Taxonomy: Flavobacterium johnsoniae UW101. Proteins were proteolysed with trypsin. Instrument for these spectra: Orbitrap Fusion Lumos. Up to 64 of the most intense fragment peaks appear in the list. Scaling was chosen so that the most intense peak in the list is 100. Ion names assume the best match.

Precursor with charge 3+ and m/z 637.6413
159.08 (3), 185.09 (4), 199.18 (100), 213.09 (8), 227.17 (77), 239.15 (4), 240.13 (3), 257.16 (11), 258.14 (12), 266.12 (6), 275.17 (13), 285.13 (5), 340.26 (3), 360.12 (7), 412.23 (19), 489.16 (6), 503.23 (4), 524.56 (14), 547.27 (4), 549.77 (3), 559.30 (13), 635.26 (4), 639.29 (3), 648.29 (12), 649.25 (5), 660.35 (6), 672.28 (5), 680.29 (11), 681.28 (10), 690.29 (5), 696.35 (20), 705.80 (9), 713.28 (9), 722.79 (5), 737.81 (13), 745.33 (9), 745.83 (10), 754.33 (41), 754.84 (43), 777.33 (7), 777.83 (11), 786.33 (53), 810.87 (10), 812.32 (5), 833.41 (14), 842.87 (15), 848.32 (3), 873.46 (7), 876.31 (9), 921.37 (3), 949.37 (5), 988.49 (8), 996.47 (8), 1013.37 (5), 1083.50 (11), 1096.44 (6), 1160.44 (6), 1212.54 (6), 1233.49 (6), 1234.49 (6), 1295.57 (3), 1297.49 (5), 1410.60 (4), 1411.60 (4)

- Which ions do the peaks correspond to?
  275.17 -> y2 +QK, 412.23 -> y3 +H, 559.30 -> y4 +F, 696.35 -> y5 +H, 833.41 -> y6 +H, 996.47 -> y7 +Y, 1083.50 -> y8 +S, 1212.54 -> y9 +E, 680.29 -> y10(2+) +M[+15.9949], 737.81 -> y11(2+) +D, 786.33 -> y12(2+) +P, 524.56 -> y12(3+), 842.87 -> y13(2+) +I, 227.17 -> b2 +II, 340.26 -> b3 +I, 257.16 -> y2-H2O, 258.14 -> y2-NH3, 1295.57 -> y10-CH4SO, 648.29 -> y10-CH4SO(2+), 1410.60 -> y11-CH4SO, 705.80 -> y11-CH4SO(2+), 754.33 -> y12-CH4SO(2+), 777.33 -> y12-H2O(2+), 777.83 -> y12-NH3(2+), 810.87 -> y13-CH4SO(2+), 199.18 -> a2, 185.09 -> int(PD-CO), 213.09 -> int(PD), 266.12 -> int(HQ), 285.13 -> int(HF), 360.12 -> int(PDM[+15.9949]), 489.16 -> int(PDM[+15.9949]E), 754.84 -> y12-CH4SO(2+) isotope, 1411.60 -> y11-CH4SO isotope

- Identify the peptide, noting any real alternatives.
  IIIPDM[+15.9949]ESYHHFHQK
Assignment confidence: 0.99